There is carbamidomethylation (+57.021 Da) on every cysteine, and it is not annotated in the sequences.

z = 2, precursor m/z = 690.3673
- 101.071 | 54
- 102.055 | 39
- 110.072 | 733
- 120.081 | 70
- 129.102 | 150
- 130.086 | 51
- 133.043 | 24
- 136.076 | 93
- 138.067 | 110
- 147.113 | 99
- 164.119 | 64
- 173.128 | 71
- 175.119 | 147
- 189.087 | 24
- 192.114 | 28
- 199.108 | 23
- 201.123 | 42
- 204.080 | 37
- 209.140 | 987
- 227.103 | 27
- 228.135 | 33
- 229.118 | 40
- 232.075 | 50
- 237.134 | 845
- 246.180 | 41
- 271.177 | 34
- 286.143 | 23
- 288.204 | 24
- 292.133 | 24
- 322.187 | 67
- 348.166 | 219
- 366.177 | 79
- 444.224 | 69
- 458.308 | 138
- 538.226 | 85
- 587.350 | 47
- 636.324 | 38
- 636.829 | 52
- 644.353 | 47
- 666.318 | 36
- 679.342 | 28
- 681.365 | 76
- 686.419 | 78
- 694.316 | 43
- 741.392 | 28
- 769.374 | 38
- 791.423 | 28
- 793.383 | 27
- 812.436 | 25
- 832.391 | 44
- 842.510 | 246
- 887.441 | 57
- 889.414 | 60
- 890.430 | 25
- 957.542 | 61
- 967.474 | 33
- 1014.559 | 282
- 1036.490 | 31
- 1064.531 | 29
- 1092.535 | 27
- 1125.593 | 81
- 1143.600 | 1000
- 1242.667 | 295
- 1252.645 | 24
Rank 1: HVEGDGVVEGIIR
Probability correct: 99%
Modified residues: none | Chemical formula: C59H98N18O20 | Matched intensity: 76% | Bonds covered: 10 of 12 | Protein match: Structural maintenance of chromosomes flexible hinge domain-containing protein 1 (SMCHD1, A6NHR9) | Location: 416-428 | Precursor neutral mass: 1378.720 Da
Peak identities: Imm-E at 102.06, Imm-H at 110.07, y1 at 175.12, int(VE-CO) at 201.12, a2 at 209.14, int(VE) at 229.12, b2 at 237.13, y2-NH3 at 271.18, y2 at 288.20, b3-H2O at 348.17, b3 at 366.18, y4 at 458.31, b5 at 538.23, y5 at 587.35, a7 at 666.32, precursor-H2O^2+ at 681.37, y6 at 686.42, b7 at 694.32, b8 at 793.38, y8 at 842.51, y9 at 957.54, y10 at 1014.56, a11 at 1064.53, b11 at 1092.54, y11-H2O at 1125.59, y11 at 1143.60, y12 at 1242.67

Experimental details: Sample source (organism): Homo sapiens. Sample conditions: run type: fraction series; strain: Hep3B; material: cells; health: hepatocellular carcinoma; method: Q Exactive, data-dependent LC-MS/MS; fraction: fraction 22. Fragmentation method: HCD.